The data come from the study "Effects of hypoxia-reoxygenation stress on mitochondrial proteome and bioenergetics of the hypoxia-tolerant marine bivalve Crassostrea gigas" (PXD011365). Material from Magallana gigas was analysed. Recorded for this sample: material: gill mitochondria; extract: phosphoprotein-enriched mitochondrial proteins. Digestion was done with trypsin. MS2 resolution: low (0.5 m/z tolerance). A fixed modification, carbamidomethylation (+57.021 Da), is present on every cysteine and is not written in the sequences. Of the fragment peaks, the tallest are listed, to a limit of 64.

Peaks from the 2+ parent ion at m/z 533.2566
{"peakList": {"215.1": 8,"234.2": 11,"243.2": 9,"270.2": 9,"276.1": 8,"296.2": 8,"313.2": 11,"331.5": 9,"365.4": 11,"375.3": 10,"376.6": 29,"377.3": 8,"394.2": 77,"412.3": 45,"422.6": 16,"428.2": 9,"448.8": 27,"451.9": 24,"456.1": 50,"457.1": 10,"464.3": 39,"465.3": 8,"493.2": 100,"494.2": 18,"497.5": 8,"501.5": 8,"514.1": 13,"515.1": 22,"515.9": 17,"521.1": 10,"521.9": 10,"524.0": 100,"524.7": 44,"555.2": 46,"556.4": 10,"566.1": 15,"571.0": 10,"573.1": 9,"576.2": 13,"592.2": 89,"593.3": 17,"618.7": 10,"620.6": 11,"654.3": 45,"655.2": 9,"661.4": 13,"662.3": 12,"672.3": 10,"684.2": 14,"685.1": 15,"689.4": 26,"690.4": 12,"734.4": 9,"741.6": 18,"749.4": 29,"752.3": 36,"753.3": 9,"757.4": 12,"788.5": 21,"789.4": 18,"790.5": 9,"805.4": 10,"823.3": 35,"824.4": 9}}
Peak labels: 215.1 (a2), 234.2 (y2), 243.2 (b2), 376.6 (y6^2+), 394.2 (y3), 412.3 (y7^2+), 456.1 (b4-H2O), 457.1 (b4-H2O 13C), 493.2 (y4), 494.2 (y4 13C), 524.0 (precursor-H2O^2+), 555.2 (b5-H2O), 556.4 (b5-H2O 13C), 592.2 (y5), 593.3 (y5 13C), 654.3 (b6-H2O), 655.2 (b6-H2O 13C), 672.3 (b6), 752.3 (y6), 753.3 (y6 13C), 805.4 (y7-H2O), 823.3 (y7), 824.4 (y7 13C)
First choice: ELACVVCSK
Confidence: 99%
Lower-ranked matches: none close
Elemental formula: C43H76N12O15S2
Precursor mass error: -0.8 ppm
Explained intensity: 56%
Bond coverage: 6 of 8
Residues whose order the peaks leave open: E1-L2, S8-K9